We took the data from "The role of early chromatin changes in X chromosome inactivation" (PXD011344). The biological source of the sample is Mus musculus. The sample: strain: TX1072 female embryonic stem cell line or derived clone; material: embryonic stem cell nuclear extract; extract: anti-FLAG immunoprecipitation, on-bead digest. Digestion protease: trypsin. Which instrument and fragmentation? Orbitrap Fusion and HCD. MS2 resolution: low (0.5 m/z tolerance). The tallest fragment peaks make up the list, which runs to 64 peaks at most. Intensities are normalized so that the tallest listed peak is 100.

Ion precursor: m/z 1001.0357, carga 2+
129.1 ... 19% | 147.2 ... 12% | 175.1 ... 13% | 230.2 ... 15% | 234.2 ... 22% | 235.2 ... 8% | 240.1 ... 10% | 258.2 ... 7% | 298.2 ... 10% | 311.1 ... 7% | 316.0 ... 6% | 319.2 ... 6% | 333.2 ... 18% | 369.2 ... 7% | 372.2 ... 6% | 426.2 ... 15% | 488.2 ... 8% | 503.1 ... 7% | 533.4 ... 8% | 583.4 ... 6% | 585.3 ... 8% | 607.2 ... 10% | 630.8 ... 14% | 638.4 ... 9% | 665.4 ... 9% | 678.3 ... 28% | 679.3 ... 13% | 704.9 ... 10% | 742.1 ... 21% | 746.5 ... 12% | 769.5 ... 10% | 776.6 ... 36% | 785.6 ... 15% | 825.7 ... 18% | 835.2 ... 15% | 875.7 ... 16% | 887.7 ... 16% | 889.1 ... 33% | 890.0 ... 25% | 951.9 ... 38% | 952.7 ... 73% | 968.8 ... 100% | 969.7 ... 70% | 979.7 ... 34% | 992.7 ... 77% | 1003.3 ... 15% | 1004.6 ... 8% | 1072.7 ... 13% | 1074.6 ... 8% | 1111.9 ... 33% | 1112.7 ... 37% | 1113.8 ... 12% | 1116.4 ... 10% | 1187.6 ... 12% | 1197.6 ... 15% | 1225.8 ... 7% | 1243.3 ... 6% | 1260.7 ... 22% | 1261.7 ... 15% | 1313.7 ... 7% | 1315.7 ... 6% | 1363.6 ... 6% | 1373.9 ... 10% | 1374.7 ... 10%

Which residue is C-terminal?
Residue: lysine (K).

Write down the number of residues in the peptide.
Number of residues: 19.

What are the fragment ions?
147.2 y1 +K
234.2 y2 +S
333.2 y3 +V
533.4 y5 +TV
1313.7 y13
230.2 b2 +TQ
488.2 b4 +EE
1116.4 b10
1187.6 b11 +A
678.3 b13 2+ +PA
785.6 b15 2+ +LT
129.1 y1-H2O
316.0 y3-NH3
583.4 b5-H2O

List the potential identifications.
#1 TQEELSGQSRAPALTVVSK | 99%

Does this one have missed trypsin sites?
Missed cleavage count: 1; located after R10.

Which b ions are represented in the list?
b2, b4, b10, b11, b13 and b15.

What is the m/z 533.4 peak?
m/z 533.4 is y5: the last 5 residues (TVVSK), charge 1+.

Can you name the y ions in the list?
y1, y2, y3, y5 and y13.